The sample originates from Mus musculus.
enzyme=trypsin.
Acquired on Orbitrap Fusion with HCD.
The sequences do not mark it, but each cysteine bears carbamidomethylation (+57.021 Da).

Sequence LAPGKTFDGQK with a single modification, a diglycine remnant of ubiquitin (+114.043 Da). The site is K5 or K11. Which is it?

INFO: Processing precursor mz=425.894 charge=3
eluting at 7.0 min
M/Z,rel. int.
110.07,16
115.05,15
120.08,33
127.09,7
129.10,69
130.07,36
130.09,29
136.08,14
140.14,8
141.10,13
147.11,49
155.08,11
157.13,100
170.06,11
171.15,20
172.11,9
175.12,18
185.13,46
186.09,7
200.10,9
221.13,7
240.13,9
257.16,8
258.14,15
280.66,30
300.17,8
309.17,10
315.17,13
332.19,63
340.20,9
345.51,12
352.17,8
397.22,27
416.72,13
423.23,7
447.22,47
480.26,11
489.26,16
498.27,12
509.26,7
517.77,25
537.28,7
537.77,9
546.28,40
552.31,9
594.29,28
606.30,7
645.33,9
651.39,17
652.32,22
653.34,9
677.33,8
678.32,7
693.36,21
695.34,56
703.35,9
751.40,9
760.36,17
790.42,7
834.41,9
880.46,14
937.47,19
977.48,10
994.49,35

The assignment to K5 agrees with y1+ at 147.11, y3+ at 332.19 and y6+ at 695.34, while the assignment to K11 does not. The modification is assigned to K5: LAPGK(+114.04)TFDGQK.

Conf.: very high
Ion assignments: 157.13 is a2+, 129.10 is y1-H2O+, 332.19 is y3+, 695.34 is y6+, 147.11 is y1+, 447.22 is y4+, 185.13 is b2+, 546.28 is y9++, 994.49 is y8+, 120.08 is F immonium, 130.09 is y1-NH3+, 594.29 is y5+, 397.22 is internal PGK(+114.04), 937.47 is y7+, 760.36 is internal PGK(+114.04)TFD, 258.14 is y2-NH3+, 315.17 is y3-NH3+, 498.27 is internal PGK(+114.04)T, 155.08 is internal PG, 645.33 is internal PGK(+114.04)TF, 677.33 is y6-H2O+, 257.16 is y2-H2O+, 300.17 is internal GK(+114.04), 186.09 is internal GQ, 127.09 is internal PG-CO, 537.28 is y9-H2O++